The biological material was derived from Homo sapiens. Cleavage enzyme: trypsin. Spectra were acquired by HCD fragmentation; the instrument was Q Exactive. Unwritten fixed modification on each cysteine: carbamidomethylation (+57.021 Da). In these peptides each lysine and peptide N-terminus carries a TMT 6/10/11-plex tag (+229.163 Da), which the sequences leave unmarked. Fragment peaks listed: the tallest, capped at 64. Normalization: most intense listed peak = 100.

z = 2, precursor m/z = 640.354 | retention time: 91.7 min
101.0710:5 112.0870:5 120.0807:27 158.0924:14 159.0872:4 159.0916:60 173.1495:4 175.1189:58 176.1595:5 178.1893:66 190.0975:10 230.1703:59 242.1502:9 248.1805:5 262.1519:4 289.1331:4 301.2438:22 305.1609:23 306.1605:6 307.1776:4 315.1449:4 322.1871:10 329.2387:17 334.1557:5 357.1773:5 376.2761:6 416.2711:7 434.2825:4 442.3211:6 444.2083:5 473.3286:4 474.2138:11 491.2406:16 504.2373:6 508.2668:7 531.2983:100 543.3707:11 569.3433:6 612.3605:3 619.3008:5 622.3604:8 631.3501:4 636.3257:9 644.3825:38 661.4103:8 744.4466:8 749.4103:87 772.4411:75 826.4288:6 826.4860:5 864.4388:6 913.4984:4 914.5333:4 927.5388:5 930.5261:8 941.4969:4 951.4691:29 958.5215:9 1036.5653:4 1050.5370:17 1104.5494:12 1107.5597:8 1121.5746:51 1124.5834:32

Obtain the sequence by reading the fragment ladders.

Neutral precursor mass: 1278.693 Da, from m/z 640.354 at charge 2+.

Stepping through the y ions from the C-terminus, beginning from water plus a proton (19.018):
y1 175.1189: +156.1011 = R
y2 322.1871: +147.0682 = F
y3 508.2668: +186.0797 = W
y4 636.3257: +128.0589 = Q
y5 749.4103: +113.0846 = L/I
y6 864.4388: +115.0285 = D
y7 951.4691: +87.0303 = S
Step from the final y ion to the whole peptide (MH+): 328.23 = V with the terminal +229.16

Starting from a proton (1.007), the b series reads from the N-terminus:
b1 329.2387: +328.2314 = V with the terminal +229.16
b2 416.2711: +87.0324 = S
b3 531.2983: +115.0272 = D
b4 644.3825: +113.0842 = L/I
b5 772.4411: +128.0586 = Q
b6 958.5215: +186.0804 = W
Remainder from the last b ion to MH+ minus water: 303.17 = a gap that could be F + R

Match = VSDIQWFR, mass (calc.) = 1278.692 Da. Telling L from I takes more than these masses.

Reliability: 0.99
Peaks accounted for:
immonium Q	101.0710
immonium R-NH3	112.0870
immonium F	120.0807
y1-NH3	158.0924
immonium W	159.0916
y1	175.1189
tag ion	230.1703
internal-IQ	242.1502
a1	301.2438
y2-NH3	305.1609
internal-WF-CO	306.1605
internal-QW	315.1449
y2	322.1871
b1	329.2387
internal-WF	334.1557
internal-DIQ	357.1773
b2	416.2711
internal-SDIQ	444.2083
y3-NH3	491.2406
y3	508.2668
b3	531.2983
y4-NH3	619.3008
prec-H2O++	631.3501
y4	636.3257
b4	644.3825
a5	744.4466
y5	749.4103
b5	772.4411
y6	864.4388
a6	930.5261
b6-NH3	941.4969
y7	951.4691
b6	958.5215